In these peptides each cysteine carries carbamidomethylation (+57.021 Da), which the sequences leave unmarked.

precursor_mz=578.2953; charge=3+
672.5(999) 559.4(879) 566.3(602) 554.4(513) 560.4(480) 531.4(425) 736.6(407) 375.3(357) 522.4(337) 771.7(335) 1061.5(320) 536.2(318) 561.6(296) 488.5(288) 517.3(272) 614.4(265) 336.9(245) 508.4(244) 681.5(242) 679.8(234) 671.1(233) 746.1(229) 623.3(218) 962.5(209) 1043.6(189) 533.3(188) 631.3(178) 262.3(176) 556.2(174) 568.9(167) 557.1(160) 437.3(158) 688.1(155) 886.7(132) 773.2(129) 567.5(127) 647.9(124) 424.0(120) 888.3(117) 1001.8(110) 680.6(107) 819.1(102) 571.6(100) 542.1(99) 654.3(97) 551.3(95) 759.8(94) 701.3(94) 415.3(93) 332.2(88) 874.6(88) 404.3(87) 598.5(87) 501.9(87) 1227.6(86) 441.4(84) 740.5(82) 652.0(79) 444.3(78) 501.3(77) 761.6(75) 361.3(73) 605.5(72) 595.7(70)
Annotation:
- 262.3: y2 +DK
- 375.3: y3 +L
- 488.5: y4 +L
- 559.4: y5 +A
- 672.5: y6 +L
- 336.9: y6^2+
- 771.7: y7 +V
- 886.7: y8 +D
- 501.3: y9^2+ +N[+0.9840]
- 631.3: y11^2+ +VC
- 681.5: y12^2+ +T
- 746.1: y13^2+ +E
- 962.5: b8
- 1061.5: b9 +V
- 531.4: b9^2+
- 623.3: b11^2+ +LA
- 679.8: b12^2+ +L
- 736.6: b13^2+ +L
- 554.4: b5-H2O
- 415.3: b7-H2O^2+
- 522.4: b9-H2O^2+
- 1227.6: b11-H2O
- 614.4: b11-H2O^2+
- 671.1: b12-H2O^2+
Candidates:
1. ELETVCN[+0.9840]DVLALLDK	good, 95%
Elemental formula: C74H125N17O28S
Monoisotopic mass: 1731.8601 Da
Precursor mass error: +2.3 ppm
Explained intensity: 56%
Protein match: 14-3-3 protein eta (Ywhah, P68510)
Protein positions: 92-106
Taxon: Mus musculus
Neutral mass: 1731.864 Da
Residues the ladder does not order: E1-L2, V5-C6, D14-K15

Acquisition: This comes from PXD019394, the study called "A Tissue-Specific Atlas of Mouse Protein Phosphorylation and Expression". Biological source: Mus musculus. Experimental condition: run type: fraction series; material: brain; extract: whole proteome, in-gel tryptic digest; fraction: 10. The digesting enzyme was trypsin. MS/MS on LTQ Orbitrap, fragmentation by CID. Fragments were measured at unit resolution, so match them within 0.5 m/z.